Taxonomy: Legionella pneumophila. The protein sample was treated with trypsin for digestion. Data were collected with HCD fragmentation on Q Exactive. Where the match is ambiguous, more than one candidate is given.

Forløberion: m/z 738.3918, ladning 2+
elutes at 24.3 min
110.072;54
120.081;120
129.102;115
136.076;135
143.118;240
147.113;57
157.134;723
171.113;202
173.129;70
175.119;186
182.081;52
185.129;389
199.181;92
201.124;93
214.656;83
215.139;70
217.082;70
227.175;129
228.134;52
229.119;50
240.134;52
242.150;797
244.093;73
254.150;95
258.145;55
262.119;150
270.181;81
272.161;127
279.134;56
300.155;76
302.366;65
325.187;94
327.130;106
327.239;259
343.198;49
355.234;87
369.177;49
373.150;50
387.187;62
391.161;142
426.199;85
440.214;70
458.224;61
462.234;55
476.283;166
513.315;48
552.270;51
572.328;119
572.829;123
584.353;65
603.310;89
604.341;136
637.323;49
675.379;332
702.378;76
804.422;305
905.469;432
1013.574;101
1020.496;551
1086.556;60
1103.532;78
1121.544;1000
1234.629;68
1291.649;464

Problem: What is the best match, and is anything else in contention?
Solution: {"AIGLTDTEAQSTIR": "very strong"}

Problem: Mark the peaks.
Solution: int IG-CO at 143.118, a2 at 157.134, int IG at 171.113, y1 at 175.119, b2 at 185.129, int LT at 215.139, int TD at 217.082, b3 at 242.150, int GLT-H2O at 254.150, int GLT at 272.161, a4 at 327.239, b4 at 355.234, int GLTD at 387.187, y4 at 476.283, y10-H2O²⁺ at 552.270, y5 at 604.341, y12-H2O²⁺ at 637.323, y6 at 675.379, y7 at 804.422, y8 at 905.469, y9 at 1020.496, y10-H2O at 1103.532, y10 at 1121.544, y11 at 1234.629, y12 at 1291.649

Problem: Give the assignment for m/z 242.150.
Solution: For m/z 242.150, the assignment is b3: the first 3 residues (AIG), charge 1+.

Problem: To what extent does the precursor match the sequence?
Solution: From the calculated m/z, 738.3886, an error of +4.3 ppm follows.

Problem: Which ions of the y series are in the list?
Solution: y1, y4, y5, y6, y7, y8, y9, y10, y11 and y12.

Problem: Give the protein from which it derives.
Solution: cysteine desulfurase (JBK99_00950, A0AAN5T9L8), residues 342 to 355 (other genes whose proteins hold it: 3).